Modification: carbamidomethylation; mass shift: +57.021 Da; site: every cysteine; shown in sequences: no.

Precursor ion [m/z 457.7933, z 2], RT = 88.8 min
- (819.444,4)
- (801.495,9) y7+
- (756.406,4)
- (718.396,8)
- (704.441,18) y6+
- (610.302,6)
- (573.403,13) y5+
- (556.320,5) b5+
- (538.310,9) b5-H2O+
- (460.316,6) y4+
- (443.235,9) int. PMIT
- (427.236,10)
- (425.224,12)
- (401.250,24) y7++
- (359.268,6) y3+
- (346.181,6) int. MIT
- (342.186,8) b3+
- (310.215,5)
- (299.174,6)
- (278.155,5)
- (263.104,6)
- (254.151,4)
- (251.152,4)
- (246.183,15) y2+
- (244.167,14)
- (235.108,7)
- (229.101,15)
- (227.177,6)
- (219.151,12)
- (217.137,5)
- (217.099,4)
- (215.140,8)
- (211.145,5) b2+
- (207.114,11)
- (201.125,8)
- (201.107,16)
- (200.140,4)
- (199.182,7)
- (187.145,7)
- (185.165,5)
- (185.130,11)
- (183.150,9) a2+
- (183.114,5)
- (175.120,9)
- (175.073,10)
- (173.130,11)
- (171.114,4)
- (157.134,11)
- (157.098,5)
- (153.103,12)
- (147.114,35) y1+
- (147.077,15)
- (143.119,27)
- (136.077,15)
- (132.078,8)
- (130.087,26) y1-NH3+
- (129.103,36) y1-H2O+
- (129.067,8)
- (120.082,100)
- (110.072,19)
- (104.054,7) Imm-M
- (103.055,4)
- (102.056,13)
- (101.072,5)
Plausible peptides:
#1 IPMITIVK (0.99)
PTMs: none
Chemical formula: C43H79N9O10S
Calculated mass: 913.5671 Da
Cleavages seen: 7 of 7
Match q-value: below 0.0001
Organism: Candida albicans
Order taken from the database: none

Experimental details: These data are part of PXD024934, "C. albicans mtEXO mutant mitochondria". Sample species: Candida albicans. Sample details: material: isolated mitochondria; extract: FASP trypsin digest. enzyme=trypsin. MS instrument: LTQ Orbitrap Elite | fragmentation: HCD.